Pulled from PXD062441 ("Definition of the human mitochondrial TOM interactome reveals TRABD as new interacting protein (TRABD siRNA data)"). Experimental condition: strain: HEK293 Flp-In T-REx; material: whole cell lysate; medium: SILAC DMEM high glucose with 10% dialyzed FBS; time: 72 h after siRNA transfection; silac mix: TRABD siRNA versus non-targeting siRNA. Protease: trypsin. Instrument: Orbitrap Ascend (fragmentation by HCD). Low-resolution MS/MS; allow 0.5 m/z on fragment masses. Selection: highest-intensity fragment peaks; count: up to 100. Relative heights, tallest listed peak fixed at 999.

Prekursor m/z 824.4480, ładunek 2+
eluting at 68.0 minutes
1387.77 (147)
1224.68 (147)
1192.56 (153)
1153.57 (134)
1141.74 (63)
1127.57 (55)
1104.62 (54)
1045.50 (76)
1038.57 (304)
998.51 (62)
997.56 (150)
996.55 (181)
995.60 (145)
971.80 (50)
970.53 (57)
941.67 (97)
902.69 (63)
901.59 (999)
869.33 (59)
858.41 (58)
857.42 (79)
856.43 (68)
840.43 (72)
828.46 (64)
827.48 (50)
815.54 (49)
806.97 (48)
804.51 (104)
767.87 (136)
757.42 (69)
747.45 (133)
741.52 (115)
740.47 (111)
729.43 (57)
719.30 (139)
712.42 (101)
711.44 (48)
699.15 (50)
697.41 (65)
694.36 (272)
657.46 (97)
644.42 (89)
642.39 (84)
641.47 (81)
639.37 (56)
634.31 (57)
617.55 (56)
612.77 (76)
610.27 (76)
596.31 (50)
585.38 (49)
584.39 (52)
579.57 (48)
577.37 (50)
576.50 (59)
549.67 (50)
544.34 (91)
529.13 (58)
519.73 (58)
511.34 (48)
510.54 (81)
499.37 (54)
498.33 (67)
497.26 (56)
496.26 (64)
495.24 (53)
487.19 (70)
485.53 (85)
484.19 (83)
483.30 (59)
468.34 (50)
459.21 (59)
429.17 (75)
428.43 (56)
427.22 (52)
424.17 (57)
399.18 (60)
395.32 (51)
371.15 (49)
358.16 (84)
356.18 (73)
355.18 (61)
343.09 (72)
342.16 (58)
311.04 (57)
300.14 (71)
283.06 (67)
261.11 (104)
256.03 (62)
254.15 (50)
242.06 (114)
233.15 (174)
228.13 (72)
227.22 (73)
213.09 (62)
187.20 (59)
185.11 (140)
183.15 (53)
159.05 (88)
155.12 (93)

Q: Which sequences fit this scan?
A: LFYADHPFIFLVR[Label:13C(6)15N(4)] (confidence 0.99)

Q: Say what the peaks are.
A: y1 at 185.11, a2 at 233.15, b2 at 261.11, b3 at 424.17, b4 at 495.24, y4 at 544.34, b5 at 610.27, y5 at 657.46, y11 2+ at 694.36, b6-H2O at 729.43, b6 at 747.45, y12 2+ at 767.87, y6 at 804.51, y7 at 901.59, y7 isotope at 902.69, y8 at 1038.57, b9 at 1104.62, y9 at 1153.57, y10 at 1224.68, y11 at 1387.77